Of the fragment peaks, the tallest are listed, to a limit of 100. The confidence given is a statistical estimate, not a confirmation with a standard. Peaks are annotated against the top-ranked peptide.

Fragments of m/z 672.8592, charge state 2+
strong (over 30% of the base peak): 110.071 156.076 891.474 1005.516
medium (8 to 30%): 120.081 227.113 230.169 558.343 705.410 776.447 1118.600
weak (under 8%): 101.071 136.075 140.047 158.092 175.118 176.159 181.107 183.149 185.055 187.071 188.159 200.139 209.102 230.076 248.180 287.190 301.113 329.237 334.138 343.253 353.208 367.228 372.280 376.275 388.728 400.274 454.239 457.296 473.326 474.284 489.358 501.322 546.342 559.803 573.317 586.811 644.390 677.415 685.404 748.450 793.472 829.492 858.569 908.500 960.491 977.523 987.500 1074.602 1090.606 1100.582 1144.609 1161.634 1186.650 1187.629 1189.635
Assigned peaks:
- y1, 156.076
- y2, 227.113
- y4, 454.239
- b1, 287.190
- b2, 400.274
- b3, 501.322
- b4, 558.343
- b5, 705.410
- b6, 776.447
- b7, 891.474
- b8, 1005.516
- b9, 1118.600
- b10, 1189.635
- y2-H2O, 209.102
- b8-H2O, 987.500
- b9-H2O, 1100.582
- a2, 372.280
- a3, 473.326
- a5, 677.415
- a6, 748.450
- a8, 977.523
- a9, 1090.606
- a10, 1161.634
- int. AD, 187.071
- int. DN, 230.076
- int. ADN, 301.113
- int. FAD, 334.138
- imm. H, 110.071
- imm. F, 120.081
- tag ion, 230.169
Sequence: [TMT6plex]-GLTGFADNLAH
Reliability: high
Formula: C57[13C]4H94N15[15N]O18 | Monoisotopic mass: 1343.7037 Da | Precursor mass error: +0.1 ppm | Intensity explained: 86% | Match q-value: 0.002 | Source protein: Calcium-transporting ATPase (NEMVEDRAFT_v1g166010, A7S3H9) | Residues: 56-66 | Species: Nematostella vectensis | Observed mass: 1343.704 Da | Cleavage: one end was not made by the enzyme

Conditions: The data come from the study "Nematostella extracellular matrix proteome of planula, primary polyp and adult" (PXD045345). Origin (species): Nematostella vectensis. Sample details: material: decellularized mesoglea (extracellular matrix). Protease used: trypsin. Acquired on Q Exactive.